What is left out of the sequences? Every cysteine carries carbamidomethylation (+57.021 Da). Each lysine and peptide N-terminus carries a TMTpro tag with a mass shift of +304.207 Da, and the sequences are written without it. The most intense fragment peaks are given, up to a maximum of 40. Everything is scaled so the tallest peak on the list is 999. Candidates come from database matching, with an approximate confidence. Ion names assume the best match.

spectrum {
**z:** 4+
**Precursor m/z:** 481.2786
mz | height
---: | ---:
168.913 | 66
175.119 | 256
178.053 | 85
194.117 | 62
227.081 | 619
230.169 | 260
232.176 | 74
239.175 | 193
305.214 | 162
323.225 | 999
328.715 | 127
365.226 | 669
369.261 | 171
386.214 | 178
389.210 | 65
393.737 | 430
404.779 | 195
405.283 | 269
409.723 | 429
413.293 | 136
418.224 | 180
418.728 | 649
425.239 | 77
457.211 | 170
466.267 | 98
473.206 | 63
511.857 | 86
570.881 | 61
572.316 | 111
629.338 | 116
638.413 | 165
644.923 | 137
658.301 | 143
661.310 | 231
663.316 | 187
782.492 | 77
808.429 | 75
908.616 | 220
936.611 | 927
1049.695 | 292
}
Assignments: 175.119 y1, 386.214 y3, 369.261 b1 2+, 404.779 b2 2+, 936.611 b3, 1049.695 b4, 908.616 a3, 305.214 intact tag
Ranked matches:
* KAQIACQQPNR, probability 0.98
Elemental formula: C69[13C]14H142N22[15N]4O23S; Calculated mass: 1921.0813 Da; Precursor mass error: +2.1 ppm; Share of listed intensity explained: 25%; Precursor neutral mass: 1921.085 Da

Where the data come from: The proteins had been digested by trypsin. Spectra were acquired on Orbitrap Exploris 480. Fragment m/z values are singly charged equivalents where a charge could be assigned, and as recorded otherwise.